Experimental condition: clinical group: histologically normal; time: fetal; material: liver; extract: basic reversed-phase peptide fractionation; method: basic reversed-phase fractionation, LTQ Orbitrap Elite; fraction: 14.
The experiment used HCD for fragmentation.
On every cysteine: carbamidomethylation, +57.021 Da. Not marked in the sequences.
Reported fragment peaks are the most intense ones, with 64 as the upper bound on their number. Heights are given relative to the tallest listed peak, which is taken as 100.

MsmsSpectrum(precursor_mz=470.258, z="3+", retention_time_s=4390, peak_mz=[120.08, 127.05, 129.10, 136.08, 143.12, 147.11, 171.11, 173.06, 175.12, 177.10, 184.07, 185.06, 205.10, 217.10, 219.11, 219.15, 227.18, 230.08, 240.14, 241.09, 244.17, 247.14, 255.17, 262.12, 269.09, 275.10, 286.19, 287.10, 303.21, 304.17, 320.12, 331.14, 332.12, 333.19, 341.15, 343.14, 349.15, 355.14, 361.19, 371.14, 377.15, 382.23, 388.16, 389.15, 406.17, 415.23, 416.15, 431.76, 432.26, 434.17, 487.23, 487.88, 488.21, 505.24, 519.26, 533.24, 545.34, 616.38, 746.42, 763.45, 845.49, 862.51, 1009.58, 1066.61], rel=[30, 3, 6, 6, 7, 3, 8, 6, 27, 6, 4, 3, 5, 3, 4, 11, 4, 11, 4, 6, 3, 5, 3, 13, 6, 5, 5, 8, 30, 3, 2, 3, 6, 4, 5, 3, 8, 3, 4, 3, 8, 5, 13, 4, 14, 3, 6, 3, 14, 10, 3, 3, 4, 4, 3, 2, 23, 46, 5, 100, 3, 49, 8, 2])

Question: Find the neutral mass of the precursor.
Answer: 1407.752 Da, the result of (m/z minus 1.00728) times 3.

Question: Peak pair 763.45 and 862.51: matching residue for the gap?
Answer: Between the peaks lies a gap of 99.06, matching valine (V), for which the residue mass is 99.07.

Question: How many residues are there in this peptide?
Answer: The peptide is 13 residues long.

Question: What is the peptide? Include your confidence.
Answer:
- IGDGGFVFALEKR [0.99]

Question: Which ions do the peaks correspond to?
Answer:
  175.12 y1 +R
  303.21 y2 +K
  432.26 y3 +E
  545.34 y4 +L
  616.38 y5 +A
  763.45 y6 +F
  382.23 y6++
  862.51 y7 +V
  431.76 y7++
  1009.58 y8 +F
  1066.61 y9 +G
  171.11 b2 +IG
  286.19 y2-NH3
  415.23 y3-NH3
  746.42 y6-NH3
  845.49 y7-NH3
  143.12 a2
  173.06 internal-GD
  177.10 internal-GF-CO
  205.10 internal-GF
  219.11 internal-FA
  219.15 internal-FV-CO
  230.08 internal-GDG
  247.14 internal-FV
  262.12 internal-GGF
  287.10 internal-GDGG
  304.17 internal-GFV
  361.19 internal-GGFV
  377.15 internal-DGGF
  120.08 Imm-F

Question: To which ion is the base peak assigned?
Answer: The signal at m/z 763.45 corresponds to y6, namely the last 6 residues (FALEKR), charge 1+.

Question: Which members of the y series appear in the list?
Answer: y1, y2, y3, y4, y5, y6, y7, y8 and y9.

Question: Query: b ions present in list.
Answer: b2.